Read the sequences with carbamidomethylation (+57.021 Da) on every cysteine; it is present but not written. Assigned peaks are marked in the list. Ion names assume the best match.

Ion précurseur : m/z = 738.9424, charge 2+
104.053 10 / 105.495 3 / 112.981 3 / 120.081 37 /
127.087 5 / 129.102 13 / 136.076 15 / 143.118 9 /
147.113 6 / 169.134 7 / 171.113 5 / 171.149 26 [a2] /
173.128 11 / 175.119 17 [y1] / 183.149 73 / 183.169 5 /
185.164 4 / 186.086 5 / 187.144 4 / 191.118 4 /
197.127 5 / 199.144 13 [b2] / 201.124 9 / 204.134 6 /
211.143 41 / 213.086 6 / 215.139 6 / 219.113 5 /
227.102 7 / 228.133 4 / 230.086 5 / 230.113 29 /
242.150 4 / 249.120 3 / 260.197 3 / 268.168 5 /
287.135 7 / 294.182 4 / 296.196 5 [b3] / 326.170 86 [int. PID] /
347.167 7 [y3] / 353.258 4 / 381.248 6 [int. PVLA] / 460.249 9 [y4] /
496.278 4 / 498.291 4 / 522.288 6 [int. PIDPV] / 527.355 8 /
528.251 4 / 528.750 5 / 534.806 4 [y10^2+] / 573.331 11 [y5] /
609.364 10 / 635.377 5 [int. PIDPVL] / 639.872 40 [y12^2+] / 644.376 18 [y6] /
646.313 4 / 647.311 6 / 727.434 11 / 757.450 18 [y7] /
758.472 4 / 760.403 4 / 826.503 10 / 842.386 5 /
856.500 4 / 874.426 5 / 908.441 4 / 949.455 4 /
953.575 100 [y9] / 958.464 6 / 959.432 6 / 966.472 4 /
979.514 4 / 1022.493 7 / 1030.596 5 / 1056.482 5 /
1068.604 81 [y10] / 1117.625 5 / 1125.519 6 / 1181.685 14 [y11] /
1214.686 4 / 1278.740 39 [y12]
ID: VVPIDPVLAILGDR 99%
Chemical formula: C68H117N17O19
Precursor error: -0.6 ppm
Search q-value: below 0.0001
Neutral mass: 1475.870 Da
Likely also present: ANTLLEDGGILSGFVAEPILGK, 3+, precursor 738.74. Ions: 147.11 is y1, 186.09 is b2, 204.13 is y2, 287.14 is b3, 527.36 is y5, 727.43 is y7, 826.50 is y8, 1030.60 is y10, 1117.63 is y11

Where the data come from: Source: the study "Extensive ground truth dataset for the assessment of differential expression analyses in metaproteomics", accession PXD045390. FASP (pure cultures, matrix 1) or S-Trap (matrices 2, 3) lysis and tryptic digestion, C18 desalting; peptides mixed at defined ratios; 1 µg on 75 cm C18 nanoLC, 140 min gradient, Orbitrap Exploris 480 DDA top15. The peptides result from digestion with trypsin. The peptide ions were fragmented by HCD; the mass spectrometer was Orbitrap Exploris 480.